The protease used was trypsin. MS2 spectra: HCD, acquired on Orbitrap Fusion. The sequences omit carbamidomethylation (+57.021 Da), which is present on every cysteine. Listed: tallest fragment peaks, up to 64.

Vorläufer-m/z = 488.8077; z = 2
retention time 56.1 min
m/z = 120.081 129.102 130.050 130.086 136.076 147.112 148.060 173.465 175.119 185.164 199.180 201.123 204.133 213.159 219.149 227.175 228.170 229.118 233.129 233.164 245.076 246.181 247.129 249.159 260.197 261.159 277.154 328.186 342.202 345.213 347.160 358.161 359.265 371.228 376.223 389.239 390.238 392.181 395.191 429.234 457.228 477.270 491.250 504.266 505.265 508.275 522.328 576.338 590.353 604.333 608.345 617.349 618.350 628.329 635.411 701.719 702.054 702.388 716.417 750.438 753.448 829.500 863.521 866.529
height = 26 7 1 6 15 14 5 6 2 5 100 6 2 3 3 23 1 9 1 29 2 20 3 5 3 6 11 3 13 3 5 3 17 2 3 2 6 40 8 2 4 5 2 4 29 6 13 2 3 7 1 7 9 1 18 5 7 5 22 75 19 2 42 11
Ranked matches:
1. ILDLYLVK | 99%
Modifications: none
Molecular formula: C48H81N9O12
Monoisotopic mass: 975.6005 Da
Precursor mass error: +0.4 ppm
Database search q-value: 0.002
Observed mass: 975.601 Da
Stretches of unproven order: none
Interpreted peaks:
  129.102 y_1-H2O
  130.086 y_1-NH3
  136.076 immonium Y
  147.112 y_1
  185.164 internal LV-CO
  199.180 a_2
  201.123 internal LD-CO
  213.159 internal LV
  227.175 b_2
  228.170 y_2-H2O
  229.118 internal LD
  246.181 y_2
  249.159 internal LY-CO
  277.154 internal LY
  342.202 b_3
  359.265 y_3
  376.223 internal YLV
  390.238 internal LYL
  392.181 internal DLY
  505.265 internal LDLY
  522.328 y_4
  590.353 a_5
  618.350 b_5
  635.411 y_5
  750.438 y_6
  863.521 y_7